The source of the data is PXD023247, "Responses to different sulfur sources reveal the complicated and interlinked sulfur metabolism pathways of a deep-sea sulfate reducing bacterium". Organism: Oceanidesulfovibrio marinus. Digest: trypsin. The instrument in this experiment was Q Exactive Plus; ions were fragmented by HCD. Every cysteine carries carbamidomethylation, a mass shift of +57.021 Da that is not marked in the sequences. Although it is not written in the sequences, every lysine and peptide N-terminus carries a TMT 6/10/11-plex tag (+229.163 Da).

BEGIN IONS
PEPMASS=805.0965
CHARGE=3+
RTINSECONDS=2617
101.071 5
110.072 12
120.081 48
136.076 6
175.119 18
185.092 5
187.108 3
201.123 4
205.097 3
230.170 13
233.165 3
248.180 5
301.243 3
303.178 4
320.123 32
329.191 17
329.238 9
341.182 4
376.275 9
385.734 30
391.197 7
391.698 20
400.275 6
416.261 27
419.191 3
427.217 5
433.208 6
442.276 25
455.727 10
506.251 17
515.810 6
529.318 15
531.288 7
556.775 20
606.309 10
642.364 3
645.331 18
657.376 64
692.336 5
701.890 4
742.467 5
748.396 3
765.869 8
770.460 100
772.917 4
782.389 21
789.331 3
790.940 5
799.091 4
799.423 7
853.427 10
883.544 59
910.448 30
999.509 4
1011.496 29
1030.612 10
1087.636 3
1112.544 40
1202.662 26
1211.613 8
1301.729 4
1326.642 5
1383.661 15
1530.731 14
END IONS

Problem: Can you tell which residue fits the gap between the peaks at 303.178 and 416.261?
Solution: Gap: 113.083 | Match: leucine or isoleucine (L/I) | Residue mass: 113.084

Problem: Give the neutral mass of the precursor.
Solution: 2412.268 Da, where the mass equals 3 times (m/z − 1.00728).

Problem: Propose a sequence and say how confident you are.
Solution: VAEQLIFGDVTTGAHNDLQR
Conf.: 99%

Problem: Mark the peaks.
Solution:
175.12,y1 +R
303.18,y2 +Q
416.26,y3 +L
531.29,y4 +D
645.33,y5 +N
782.39,y6 +H
391.70,y6(2+)
853.43,y7 +A
427.22,y7(2+)
910.45,y8 +G
455.73,y8(2+)
1011.50,y9 +T
506.25,y9(2+)
1112.54,y10 +T
556.78,y10(2+)
1211.61,y11 +V
606.31,y11(2+)
1326.64,y12 +D
1383.66,y13 +G
692.34,y13(2+)
1530.73,y14 +F
765.87,y14(2+)
329.24,b1 +V
400.28,b2 +A
529.32,b3 +E
657.38,b4 +Q
770.46,b5 +L
883.54,b6 +I
1030.61,b7 +F
1087.64,b8 +G
1202.66,b9 +D
1301.73,b10 +V
999.51,b17(2+)
301.24,a1
742.47,a5
799.09,p-18(3+)
799.42,p-17(3+)
201.12,internal VT
205.10,internal FG
320.12,internal FGD
419.19,internal FGDV
433.21,internal IFGD
101.07,immonium Q
110.07,immonium H
120.08,immonium F
230.17,cleaved tag

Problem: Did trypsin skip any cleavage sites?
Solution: Zero missed sites.

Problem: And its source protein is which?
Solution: ATP-dependent zinc metalloprotease FtsH (ftsH, A0A6P1ZDY7), residues 498 to 517.